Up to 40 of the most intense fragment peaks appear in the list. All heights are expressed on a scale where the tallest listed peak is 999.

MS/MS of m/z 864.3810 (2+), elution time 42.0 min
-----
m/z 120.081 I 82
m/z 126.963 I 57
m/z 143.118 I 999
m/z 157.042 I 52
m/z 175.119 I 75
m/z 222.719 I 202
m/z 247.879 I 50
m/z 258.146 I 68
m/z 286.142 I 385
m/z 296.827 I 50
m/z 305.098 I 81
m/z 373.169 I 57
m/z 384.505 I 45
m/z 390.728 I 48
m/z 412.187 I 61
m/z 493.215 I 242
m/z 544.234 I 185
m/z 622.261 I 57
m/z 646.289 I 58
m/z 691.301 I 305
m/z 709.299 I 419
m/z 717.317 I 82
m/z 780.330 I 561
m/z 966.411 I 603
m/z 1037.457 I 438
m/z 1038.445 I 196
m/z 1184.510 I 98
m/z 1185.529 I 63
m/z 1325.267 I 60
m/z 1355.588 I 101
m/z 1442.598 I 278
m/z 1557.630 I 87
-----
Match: [+57.0215]-LDSGNFAWASEGC[+57.0215]TR - 80% or LD[+57.0215]SGNFAWASEGC[+57.0215]TR - 10%
These differ only in where the modification sits.
From protein: 40S ribosomal protein S8 (SMACR_06264, A0A8S8ZEW7)
Protein positions: 60-74
Neutral mass: 1726.747 Da
Peak assignments (first sequence):
-----
m/z 120.081 I 82 (immonium F)
m/z 126.963 I 57 (none)
m/z 143.118 I 999 (a1)
m/z 157.042 I 52 (none)
m/z 175.119 I 75 (y1)
m/z 222.719 I 202 (none)
m/z 247.879 I 50 (none)
m/z 258.146 I 68 (a2)
m/z 286.142 I 385 (b2)
m/z 296.827 I 50 (none)
m/z 305.098 I 81 (none)
m/z 373.169 I 57 (b3)
m/z 384.505 I 45 (none)
m/z 390.728 I 48 (none)
m/z 412.187 I 61 (b4-18)
m/z 493.215 I 242 (y4)
m/z 544.234 I 185 (b5)
m/z 622.261 I 57 (y5)
m/z 646.289 I 58 (none)
m/z 691.301 I 305 (b6)
m/z 709.299 I 419 (y6)
m/z 717.317 I 82 (none)
m/z 780.330 I 561 (y7)
m/z 966.411 I 603 (y8)
m/z 1037.457 I 438 (y9)
m/z 1038.445 I 196 (none)
m/z 1184.510 I 98 (y10)
m/z 1185.529 I 63 (none)
m/z 1325.267 I 60 (none)
m/z 1355.588 I 101 (y12)
m/z 1442.598 I 278 (y13)
m/z 1557.630 I 87 (y14)
-----

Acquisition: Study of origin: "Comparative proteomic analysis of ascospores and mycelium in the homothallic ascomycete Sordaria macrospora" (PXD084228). Sample from Sordaria macrospora. Mycelium (liquid SWG, 4 days) or ascospores (solid SWG, 9-12 days) ground in liquid nitrogen, lysed; 12% SDS-PAGE lanes cut into 6 slices, in-gel digestion, C18 STAGE tips; nanoLC C18 on Q Exactive HF, data-dependent top-10 HCD. Conditions of this sample: genotype: wild type; medium: SWG medium. Cleavage enzyme: trypsin. Instrument and fragmentation method: Q Exactive HF, HCD.